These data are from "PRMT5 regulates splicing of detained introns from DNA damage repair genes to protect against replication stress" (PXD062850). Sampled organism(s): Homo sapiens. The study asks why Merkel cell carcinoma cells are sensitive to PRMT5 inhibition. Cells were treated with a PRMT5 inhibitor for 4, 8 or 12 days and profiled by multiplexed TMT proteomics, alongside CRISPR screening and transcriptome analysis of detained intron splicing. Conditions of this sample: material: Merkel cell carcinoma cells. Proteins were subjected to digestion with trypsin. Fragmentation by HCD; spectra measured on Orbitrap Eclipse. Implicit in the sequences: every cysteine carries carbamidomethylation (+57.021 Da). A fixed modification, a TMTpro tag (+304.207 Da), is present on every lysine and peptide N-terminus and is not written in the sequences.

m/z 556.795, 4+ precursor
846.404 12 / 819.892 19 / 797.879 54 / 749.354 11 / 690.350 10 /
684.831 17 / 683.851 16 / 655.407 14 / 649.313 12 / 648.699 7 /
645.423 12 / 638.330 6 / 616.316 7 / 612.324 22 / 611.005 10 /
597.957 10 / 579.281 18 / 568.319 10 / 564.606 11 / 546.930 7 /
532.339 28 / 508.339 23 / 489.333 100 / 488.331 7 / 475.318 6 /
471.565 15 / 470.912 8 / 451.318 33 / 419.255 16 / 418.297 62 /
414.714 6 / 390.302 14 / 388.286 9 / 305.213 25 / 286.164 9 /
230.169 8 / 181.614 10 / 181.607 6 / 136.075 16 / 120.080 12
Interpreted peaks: 489.333 b2, 418.297 b1, 451.318 y1, 305.213 tag ion, 508.339 y2, 819.892 y12^2+, 136.075 immonium Y, 390.302 a1, 655.407 y3, 120.080 immonium F
Interpretation: IAPPEAPVTGYMFGK with a calcium ion in place of two protons (+37.947 Da) (unlocalised) (confidence 0.40); or another sequence or form (confidence 0.60)